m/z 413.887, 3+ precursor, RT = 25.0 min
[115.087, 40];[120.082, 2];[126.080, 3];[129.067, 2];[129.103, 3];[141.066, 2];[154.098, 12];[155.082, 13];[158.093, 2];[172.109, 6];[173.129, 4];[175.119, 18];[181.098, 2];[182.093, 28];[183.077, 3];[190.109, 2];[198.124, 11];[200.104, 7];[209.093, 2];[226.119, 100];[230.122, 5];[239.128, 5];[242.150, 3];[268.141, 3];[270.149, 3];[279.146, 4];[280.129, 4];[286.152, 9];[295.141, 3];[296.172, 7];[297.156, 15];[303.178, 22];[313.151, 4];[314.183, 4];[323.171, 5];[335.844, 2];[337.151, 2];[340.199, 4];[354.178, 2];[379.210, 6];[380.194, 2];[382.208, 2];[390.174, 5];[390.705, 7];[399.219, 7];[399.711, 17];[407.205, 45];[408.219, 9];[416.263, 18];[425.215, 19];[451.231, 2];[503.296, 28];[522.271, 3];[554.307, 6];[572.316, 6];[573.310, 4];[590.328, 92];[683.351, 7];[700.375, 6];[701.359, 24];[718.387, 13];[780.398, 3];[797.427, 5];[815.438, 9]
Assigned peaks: 158.09 [y1-NH3] | 172.11 [a2] | 175.12 [y1] | 182.09 [b2-H2O] | 183.08 [b2-NH3] | 198.12 [internal-PQ-CO] | 200.10 [b2] | 226.12 [internal-PQ] | 242.15 [internal-LQ] | 279.15 [b3-H2O] | 280.13 [b3-NH3] | 286.15 [y2-NH3] | 295.14 [internal-PQS-H2O] | 297.16 [b3] | 303.18 [y2] | 313.15 [internal-PQS] | 323.17 [internal-PQP] | 354.18 [internal-QPQ] | 399.22 [y7-H2O^2] | 399.71 [y7-NH3^2] | 407.21 [b4-H2O] | 408.22 [y7^2] | 416.26 [y3] | 425.22 [b4] | 451.23 [internal-PQPQ] | 503.30 [y4] | 522.27 [b5] | 572.32 [y5-H2O] | 590.33 [y5] | 700.38 [y6-H2O] | 701.36 [y6-NH3] | 718.39 [y6] | 797.43 [y7-H2O] | 815.44 [y7]
Top candidate: QAPQPQSSLQR - 0.99
Molecular formula: C51H86N18O18
Monoisotopic mass: 1238.6367 Da
Cleavages seen: 9 of 10
Protein: Transcriptional repressor p66-beta (GATAD2B, Q8WXI9)
Residues: 510-520
Species: Homo sapiens
Order not fixed by the main ion series: Q1-A2

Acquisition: Sample origin: Homo sapiens. Proteins were cut into peptides with trypsin. Method used for fragmentation: HCD.